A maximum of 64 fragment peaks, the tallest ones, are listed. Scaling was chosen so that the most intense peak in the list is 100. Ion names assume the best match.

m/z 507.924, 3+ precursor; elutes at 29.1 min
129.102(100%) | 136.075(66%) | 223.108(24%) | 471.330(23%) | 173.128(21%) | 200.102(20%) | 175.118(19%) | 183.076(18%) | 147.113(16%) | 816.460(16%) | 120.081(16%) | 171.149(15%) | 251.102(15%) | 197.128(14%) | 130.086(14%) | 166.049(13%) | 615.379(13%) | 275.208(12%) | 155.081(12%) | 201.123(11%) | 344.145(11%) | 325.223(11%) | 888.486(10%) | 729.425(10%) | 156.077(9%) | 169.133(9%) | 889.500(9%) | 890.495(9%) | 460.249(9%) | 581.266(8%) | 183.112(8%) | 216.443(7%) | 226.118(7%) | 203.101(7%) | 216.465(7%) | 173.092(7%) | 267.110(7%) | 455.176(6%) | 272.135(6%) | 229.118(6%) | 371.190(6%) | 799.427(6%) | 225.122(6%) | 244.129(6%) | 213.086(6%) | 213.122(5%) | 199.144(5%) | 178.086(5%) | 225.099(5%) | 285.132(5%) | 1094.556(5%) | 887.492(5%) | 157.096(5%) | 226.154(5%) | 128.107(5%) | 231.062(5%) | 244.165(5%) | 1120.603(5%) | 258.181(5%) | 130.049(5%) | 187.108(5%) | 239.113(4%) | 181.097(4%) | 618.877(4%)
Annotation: 129.102 -> y1-H2O, 130.086 -> y1-NH3, 136.075 -> immonium Y, 147.113 -> y1, 183.076 -> b2-NH3, 200.102 -> b2, 258.181 -> y2-NH3, 275.208 -> y2, 325.223 -> internal PVK, 344.145 -> internal LDD, 471.330 -> y4, 615.379 -> y6, 729.425 -> y7, 799.427 -> y8-NH3, 816.460 -> y8, 1094.556 -> y10
Interpretation: AQLDDYSNGSPVKK (0.99)
Modifications: none
Calculated mass: 1520.7471 Da
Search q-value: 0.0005
Neutral mass: 1520.750 Da
Order not fixed by the main ion series: A1-Q2, L3-D4, D5-Y6, G9-S10, P11-V12

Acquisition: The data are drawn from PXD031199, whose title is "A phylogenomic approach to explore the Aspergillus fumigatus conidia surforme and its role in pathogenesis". Trypsin shaving of 1e9 conidia for 5 min at 37 C, filtered, acidified, dried; nanoLC (C18, 90 min gradient) on Q Exactive HF, Top15 DDA, positive mode. Recorded for this sample: material: conidial surface peptides (trypsin shaving); medium: potato dextrose agar. The digest was prepared with trypsin. Instrument of acquisition: Q Exactive HF.